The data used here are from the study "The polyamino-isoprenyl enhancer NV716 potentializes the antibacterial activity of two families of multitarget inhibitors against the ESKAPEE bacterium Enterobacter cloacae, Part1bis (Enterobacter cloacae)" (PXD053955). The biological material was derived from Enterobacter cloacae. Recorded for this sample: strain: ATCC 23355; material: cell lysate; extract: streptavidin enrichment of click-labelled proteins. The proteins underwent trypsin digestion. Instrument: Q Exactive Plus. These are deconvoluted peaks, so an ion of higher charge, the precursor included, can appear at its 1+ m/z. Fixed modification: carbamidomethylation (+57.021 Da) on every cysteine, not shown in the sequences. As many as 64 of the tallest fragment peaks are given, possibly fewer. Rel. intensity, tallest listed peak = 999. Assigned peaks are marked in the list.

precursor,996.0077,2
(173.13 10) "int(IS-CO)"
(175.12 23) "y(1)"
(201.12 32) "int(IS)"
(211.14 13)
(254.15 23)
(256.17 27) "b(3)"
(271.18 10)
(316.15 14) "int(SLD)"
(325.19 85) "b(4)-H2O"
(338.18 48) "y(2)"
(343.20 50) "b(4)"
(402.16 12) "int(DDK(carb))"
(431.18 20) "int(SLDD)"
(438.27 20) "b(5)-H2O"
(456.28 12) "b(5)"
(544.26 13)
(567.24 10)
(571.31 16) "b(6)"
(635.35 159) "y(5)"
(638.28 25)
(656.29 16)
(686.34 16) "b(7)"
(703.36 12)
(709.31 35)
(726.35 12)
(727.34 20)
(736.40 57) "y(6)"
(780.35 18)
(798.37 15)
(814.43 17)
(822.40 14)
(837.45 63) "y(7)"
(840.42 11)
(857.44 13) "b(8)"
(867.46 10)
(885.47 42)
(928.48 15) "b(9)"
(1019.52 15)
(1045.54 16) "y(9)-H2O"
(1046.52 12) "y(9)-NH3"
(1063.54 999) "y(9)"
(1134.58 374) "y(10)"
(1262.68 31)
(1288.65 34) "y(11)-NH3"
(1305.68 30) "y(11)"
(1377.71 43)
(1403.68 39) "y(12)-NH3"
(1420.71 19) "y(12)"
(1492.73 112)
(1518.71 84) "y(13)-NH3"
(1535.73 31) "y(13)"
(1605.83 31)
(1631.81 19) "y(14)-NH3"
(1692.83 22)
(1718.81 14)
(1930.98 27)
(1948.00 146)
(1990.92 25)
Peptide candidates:
* AAISLDDK(carb)APETTPTVYR, probability 90%
Modifications: carbamylation on K8
Calculated mass: 1990.0007 Da
Mass error: +0.1 ppm
Explained intensity: 75%
Bond coverage: 12 of 17
Source protein: Thymidine phosphorylase (deoA, A0A7H8UCJ4)
Precursor neutral mass: 1990.001 Da
Order taken from the database: A1-I3, P10-E11, P14-V16